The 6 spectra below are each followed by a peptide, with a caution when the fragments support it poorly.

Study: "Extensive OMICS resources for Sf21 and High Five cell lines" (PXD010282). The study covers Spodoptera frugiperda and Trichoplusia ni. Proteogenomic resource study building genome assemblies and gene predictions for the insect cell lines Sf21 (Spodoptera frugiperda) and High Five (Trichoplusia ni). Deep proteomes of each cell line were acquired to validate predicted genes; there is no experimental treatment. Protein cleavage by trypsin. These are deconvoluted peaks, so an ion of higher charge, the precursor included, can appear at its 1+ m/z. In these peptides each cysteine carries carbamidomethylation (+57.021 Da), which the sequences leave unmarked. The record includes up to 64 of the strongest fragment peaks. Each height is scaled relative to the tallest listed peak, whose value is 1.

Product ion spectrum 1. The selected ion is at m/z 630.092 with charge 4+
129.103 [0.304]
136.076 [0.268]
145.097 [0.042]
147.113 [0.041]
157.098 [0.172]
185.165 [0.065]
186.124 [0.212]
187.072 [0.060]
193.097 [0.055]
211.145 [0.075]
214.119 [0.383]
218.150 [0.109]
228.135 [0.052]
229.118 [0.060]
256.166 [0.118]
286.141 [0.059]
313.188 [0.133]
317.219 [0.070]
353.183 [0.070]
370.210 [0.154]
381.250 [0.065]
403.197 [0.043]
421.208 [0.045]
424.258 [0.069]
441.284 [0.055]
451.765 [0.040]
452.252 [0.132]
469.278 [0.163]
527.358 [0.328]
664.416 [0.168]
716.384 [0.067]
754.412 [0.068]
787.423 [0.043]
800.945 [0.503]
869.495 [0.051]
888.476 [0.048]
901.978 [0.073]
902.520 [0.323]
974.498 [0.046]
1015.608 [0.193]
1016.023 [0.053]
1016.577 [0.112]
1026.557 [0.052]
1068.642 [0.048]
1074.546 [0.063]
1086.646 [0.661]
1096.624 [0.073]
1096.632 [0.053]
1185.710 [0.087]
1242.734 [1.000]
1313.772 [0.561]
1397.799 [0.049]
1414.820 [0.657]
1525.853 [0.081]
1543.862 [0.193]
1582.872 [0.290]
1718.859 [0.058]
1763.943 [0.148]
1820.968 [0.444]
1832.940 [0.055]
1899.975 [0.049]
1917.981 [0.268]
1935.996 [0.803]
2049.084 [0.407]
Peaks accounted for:
m/z 129.103: a2
m/z 136.076: Imm-Y
m/z 147.113: y1
m/z 157.098: b2
m/z 186.124: internal VN-CO
m/z 187.072: internal GE
m/z 211.145: internal PL
m/z 214.119: internal VN
m/z 218.150: y2
m/z 228.135: internal AGV
m/z 229.118: internal IN(deam)
m/z 256.166: b3
m/z 286.141: internal IN(deam)G
m/z 313.188: internal VVN
m/z 317.219: y3
m/z 353.183: b4-NH3
m/z 370.210: b4
m/z 381.250: internal PLVA
m/z 441.284: a5
m/z 451.765: y8^2
m/z 452.252: b5-NH3
m/z 469.278: b5
m/z 527.358: y5
m/z 664.416: y6
m/z 754.412: b8
m/z 800.945: y16^2
m/z 901.978: y18-H2O^2
m/z 902.520: y8
m/z 974.498: b10
m/z 1015.608: y9
m/z 1068.642: y10-H2O
m/z 1086.646: y10
m/z 1185.710: y11
m/z 1242.734: y12
m/z 1313.772: y13
m/z 1397.799: y14-NH3
m/z 1414.820: y14
m/z 1525.853: y15-H2O
m/z 1543.862: y15
m/z 1582.872: y16-H2O
m/z 1763.943: y17
m/z 1820.968: y18
m/z 1917.981: y19-H2O
m/z 1935.996: y19
m/z 2049.084: y20
Top hit: GVVNVIN(deam)GYGETAGVALTHHPLVAK [good]
Molecular formula: C113H181N31O34 | Taxon: Trichoplusia ni

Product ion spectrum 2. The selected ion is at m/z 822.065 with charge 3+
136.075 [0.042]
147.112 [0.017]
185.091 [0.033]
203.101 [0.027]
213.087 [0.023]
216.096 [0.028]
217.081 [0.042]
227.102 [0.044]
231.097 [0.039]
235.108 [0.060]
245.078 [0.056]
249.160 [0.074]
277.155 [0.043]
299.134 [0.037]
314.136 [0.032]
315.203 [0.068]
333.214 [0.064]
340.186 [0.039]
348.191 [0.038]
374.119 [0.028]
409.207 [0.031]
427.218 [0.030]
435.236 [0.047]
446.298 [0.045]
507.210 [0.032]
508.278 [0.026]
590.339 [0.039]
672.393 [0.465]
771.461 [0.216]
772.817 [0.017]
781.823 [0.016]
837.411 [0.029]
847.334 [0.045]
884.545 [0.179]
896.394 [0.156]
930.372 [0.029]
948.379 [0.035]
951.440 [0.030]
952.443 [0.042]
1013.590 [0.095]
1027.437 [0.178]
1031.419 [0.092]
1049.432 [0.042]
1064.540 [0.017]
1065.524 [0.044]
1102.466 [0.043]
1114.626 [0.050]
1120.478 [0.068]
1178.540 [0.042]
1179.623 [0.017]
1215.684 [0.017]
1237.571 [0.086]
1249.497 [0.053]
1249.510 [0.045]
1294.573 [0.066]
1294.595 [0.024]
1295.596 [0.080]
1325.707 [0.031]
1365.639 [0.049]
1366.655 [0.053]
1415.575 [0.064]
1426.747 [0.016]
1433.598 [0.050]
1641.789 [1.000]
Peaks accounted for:
m/z 147.112: y1
m/z 217.081: a2
m/z 245.078: b2
m/z 315.203: y3-H2O
m/z 333.214: y3
m/z 340.186: internal PEI
m/z 374.119: b3
m/z 427.218: internal PEIS
m/z 446.298: y4
m/z 672.393: y6
m/z 771.461: y7
m/z 781.823: b14-H2O^2
m/z 847.334: b7
m/z 884.545: y8
m/z 930.372: b8-H2O
m/z 948.379: b8
m/z 1013.590: y9
m/z 1031.419: b9-H2O
m/z 1049.432: b9
m/z 1102.466: b10-H2O
m/z 1215.684: y11
m/z 1249.510: b11
m/z 1433.598: b13-H2O
Top hit: N(deam)EESKEETTAETTEIVPEISVK [firm]
Molecular formula: C103H170N24O45 | Taxon: Trichoplusia ni

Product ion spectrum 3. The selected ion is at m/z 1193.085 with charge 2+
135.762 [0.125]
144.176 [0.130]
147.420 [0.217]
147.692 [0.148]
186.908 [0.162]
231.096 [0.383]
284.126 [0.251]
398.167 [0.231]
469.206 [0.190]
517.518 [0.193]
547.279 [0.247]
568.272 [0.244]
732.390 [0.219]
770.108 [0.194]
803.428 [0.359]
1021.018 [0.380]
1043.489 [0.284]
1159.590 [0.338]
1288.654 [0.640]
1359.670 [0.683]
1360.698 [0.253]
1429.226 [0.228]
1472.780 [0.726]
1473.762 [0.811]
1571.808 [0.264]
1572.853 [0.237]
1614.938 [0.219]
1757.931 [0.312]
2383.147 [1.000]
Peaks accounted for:
m/z 231.096: b2
m/z 284.126: internal PAN(deam)
m/z 398.167: internal NPAN(deam)
m/z 469.206: internal PAN(deam)GQ
m/z 547.279: y5
m/z 568.272: internal PAN(deam)GQV
m/z 732.390: y7
m/z 803.428: y8
m/z 1043.489: y10-NH3
m/z 1159.590: y11
m/z 1288.654: y12
m/z 1359.670: y13
m/z 1472.780: y14
m/z 1571.808: y15
Top hit: TENPAN(deam)GQVIAEVQEAGKADVDK picked at isotope +1 [fair]; or TEN(deam)PANGQVIAEVQEAGKADVDK picked at isotope +1 [speculative]; or TENPANGQ(deam)VIAEVQEAGKADVDK picked at isotope +1 [speculative]
Taxon: Trichoplusia ni

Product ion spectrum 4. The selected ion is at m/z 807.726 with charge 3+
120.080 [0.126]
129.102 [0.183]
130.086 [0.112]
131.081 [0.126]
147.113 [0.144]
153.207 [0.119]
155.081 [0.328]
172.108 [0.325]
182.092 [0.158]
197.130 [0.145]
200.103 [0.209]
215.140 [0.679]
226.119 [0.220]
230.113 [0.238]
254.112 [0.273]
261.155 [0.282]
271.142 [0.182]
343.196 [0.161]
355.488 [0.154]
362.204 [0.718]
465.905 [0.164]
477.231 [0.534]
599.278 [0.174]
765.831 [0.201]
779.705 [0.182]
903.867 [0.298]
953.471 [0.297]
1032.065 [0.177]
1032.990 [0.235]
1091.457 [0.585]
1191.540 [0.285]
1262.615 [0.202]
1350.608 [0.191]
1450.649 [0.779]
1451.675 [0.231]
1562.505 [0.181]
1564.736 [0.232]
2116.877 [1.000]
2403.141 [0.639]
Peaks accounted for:
m/z 129.102: y1-H2O
m/z 130.086: y1-NH3
m/z 131.081: y2^2
m/z 147.113: y1
m/z 172.108: a2
m/z 182.092: b2-H2O
m/z 197.130: internal IT-H2O
m/z 200.103: b2
m/z 215.140: internal IT
m/z 230.113: y4-H2O^2
m/z 254.112: b3-NH3
m/z 261.155: y2
m/z 271.142: b3
m/z 343.196: internal TQL
m/z 362.204: y3
m/z 477.231: y4
m/z 599.278: b7-H2O
m/z 953.471: y17^2
m/z 1191.540: y10
m/z 1450.649: y13
Top hit: QAASSATQLITSAHNATQYN(deam)TNK [good]
Molecular formula: C100H161N31O39 | Taxon: Trichoplusia ni

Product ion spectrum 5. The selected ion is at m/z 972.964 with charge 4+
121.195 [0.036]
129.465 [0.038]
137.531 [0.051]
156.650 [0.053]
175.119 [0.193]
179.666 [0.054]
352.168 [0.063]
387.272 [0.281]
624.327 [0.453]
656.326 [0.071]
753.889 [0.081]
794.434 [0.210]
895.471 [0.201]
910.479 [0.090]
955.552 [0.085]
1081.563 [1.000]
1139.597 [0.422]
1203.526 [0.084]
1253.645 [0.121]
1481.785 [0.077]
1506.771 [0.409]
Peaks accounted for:
m/z 175.119: y1
m/z 624.327: y5
m/z 753.889: y14^2
m/z 794.434: y7
m/z 895.471: y8
m/z 1081.563: y21^2
m/z 1139.597: y10
m/z 1203.526: b14-H2O
m/z 1253.645: y11
m/z 1506.771: y14
Top hit: SGGSGETSDSAIATIGSTM(ox)PPTATSTPGVNPFTGLPHSQR picked at isotope +1 [tentative]

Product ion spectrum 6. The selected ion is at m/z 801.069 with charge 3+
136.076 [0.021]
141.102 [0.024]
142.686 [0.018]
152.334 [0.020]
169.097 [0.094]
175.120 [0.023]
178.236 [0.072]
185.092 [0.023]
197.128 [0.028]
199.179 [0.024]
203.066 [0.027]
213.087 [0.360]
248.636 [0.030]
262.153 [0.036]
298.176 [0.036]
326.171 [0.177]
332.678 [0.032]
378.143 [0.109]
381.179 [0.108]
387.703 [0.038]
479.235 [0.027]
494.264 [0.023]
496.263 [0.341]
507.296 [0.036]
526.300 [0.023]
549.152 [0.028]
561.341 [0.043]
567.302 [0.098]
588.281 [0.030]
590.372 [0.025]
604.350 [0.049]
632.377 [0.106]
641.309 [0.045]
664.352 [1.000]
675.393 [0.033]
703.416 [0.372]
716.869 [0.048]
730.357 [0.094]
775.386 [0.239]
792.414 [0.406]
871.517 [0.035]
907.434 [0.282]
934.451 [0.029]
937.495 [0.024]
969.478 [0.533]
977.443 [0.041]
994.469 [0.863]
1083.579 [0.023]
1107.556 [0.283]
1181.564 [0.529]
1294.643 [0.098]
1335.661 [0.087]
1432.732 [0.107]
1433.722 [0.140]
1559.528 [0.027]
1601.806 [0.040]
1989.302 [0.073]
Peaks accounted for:
m/z 141.102: internal AP-CO
m/z 169.097: internal AP
m/z 175.120: y1
m/z 185.092: internal PD-CO
m/z 197.128: b2
m/z 203.066: internal SD
m/z 213.087: internal PD
m/z 248.636: y4^2
m/z 262.153: y2
m/z 326.171: internal PDL
m/z 332.678: y6^2
m/z 378.143: b3
m/z 381.179: internal PAPD
m/z 387.703: y7-H2O^2
m/z 479.235: y4-NH3
m/z 494.264: internal PAPDL
m/z 496.263: y4
m/z 561.341: b6-H3PO4
m/z 567.302: y5
m/z 588.281: b5
m/z 632.377: b7-H3PO4
m/z 641.309: b6-H2O
m/z 664.352: y6
m/z 703.416: b8-H3PO4
m/z 716.869: y13^2
m/z 730.357: b7
m/z 775.386: y7-NH3
m/z 792.414: y7
m/z 871.517: b10-H3PO4
m/z 907.434: y8
m/z 969.478: b10
m/z 977.443: y9-NH3
m/z 994.469: y9
m/z 1083.579: b12-H3PO4
m/z 1107.556: y10
m/z 1181.564: b12
m/z 1294.643: b13
m/z 1335.661: y12
m/z 1432.732: y13
Top hit: VPT(ph)PLAAAPAPDLLSDQPAPHSR [good]
Molecular formula: C103H166N29O35P | Taxon: Trichoplusia ni